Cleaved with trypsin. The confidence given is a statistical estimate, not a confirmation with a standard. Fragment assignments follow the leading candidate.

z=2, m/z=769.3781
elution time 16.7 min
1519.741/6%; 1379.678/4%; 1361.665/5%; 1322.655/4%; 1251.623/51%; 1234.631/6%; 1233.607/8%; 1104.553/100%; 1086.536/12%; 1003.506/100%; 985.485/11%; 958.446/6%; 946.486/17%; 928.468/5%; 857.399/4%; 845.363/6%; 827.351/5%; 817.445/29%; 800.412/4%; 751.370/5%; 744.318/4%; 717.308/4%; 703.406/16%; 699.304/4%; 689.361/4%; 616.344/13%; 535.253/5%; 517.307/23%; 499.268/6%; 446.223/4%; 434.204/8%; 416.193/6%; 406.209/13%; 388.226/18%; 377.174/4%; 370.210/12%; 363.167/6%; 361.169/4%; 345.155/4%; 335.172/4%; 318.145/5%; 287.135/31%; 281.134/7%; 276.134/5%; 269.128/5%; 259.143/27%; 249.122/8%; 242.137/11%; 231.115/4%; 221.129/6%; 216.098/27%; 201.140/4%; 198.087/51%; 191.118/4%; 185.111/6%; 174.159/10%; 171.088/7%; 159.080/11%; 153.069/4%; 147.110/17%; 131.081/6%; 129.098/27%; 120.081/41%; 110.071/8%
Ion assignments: 147.110: y1 | 703.406: y6 | 817.445: y7 | 946.486: y8 | 1003.506: y9 | 1104.553: y10 | 1251.623: y11 | 1322.655: y12 | 1379.678: y13 | 216.098: b3 | 287.135: b4 | 434.204: b5 | 535.253: b6 | 800.412: y7-NH3 | 928.468: y8-H2O | 985.485: y9-H2O | 1086.536: y10-H2O | 1233.607: y11-H2O | 1361.665: y13-H2O | 198.087: b3-H2O | 269.128: b4-H2O | 416.193: b5-H2O | 131.081: a2 | 406.209: a5 | 221.129: FT-CO internal | 231.115: FT-H2O internal | 249.122: FT internal | 276.134: GAF internal | 363.167: SGAF internal | 120.081: immonium F
Ranked matches:
- ASGAFTGENSVEQIK (confidence 0.99)
Modified residues: none; Precursor error: -0.2 ppm; Bond coverage: 9 of 14; Neutral mass: 1536.742 Da; Stretches of unproven order: A1-S2, S10-I14